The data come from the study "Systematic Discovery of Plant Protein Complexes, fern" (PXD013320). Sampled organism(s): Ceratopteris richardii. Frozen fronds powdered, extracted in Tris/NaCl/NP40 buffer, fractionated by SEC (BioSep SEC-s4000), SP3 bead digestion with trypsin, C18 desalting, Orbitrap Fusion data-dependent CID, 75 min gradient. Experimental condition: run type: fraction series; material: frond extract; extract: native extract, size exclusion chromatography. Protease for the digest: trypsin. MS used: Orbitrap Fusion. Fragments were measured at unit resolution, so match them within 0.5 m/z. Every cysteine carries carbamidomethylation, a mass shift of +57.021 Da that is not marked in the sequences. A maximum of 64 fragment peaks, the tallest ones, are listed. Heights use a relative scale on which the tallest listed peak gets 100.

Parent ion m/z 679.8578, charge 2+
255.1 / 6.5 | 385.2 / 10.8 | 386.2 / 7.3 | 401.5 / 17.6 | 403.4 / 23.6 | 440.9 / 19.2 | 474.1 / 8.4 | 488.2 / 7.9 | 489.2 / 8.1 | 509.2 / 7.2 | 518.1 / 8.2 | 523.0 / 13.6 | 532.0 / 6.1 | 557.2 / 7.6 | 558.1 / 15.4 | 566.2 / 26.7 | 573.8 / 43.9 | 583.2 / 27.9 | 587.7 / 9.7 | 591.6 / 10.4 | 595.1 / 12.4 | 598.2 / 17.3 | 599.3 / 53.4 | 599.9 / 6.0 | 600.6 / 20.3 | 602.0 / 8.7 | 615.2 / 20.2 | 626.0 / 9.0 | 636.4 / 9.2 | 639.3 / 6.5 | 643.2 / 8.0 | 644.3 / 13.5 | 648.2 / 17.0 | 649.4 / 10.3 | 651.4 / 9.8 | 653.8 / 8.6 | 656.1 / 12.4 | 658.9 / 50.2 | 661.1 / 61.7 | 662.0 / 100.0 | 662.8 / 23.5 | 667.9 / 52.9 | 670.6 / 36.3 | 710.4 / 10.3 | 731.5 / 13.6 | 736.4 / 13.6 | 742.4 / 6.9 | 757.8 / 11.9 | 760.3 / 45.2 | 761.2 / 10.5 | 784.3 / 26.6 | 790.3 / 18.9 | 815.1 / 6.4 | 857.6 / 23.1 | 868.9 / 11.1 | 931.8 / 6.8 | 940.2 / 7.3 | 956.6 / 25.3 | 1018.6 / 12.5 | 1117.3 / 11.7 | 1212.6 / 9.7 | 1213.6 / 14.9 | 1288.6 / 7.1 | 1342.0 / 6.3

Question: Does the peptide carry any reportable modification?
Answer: Yes, modified as follows: oxidation on M4.

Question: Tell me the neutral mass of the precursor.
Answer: The calculation (m/z − 1.00728) × 2 returns 1357.701 Da.

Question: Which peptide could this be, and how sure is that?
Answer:
1. LVQM(+15.99)SGQPVQQK, probability 0.99

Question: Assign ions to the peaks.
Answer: 403.4 is y3, 599.3 is y5, 784.3 is y7, 1018.6 is y9, 573.8 is y10^2+, 488.2 is b4, 760.3 is b7, 857.6 is b8, 956.6 is b9, 1212.6 is b11, 385.2 is y3-H2O, 710.4 is y6-NH3, 557.2 is b5-H2O, 558.1 is b5-NH3, 615.2 is b6-NH3, 742.4 is b7-H2O, 670.6 is p-H2O^2+, 761.2 is b7 iso1

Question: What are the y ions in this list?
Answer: y3, y5, y7, y9 and y10.

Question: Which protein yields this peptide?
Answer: Uncharacterized protein (KP509_39G002700, A0A8T2PXQ0), residues 186 to 197; it is shared, with other genes numbering 1.

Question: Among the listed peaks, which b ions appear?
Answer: b4, b7, b8, b9 and b11.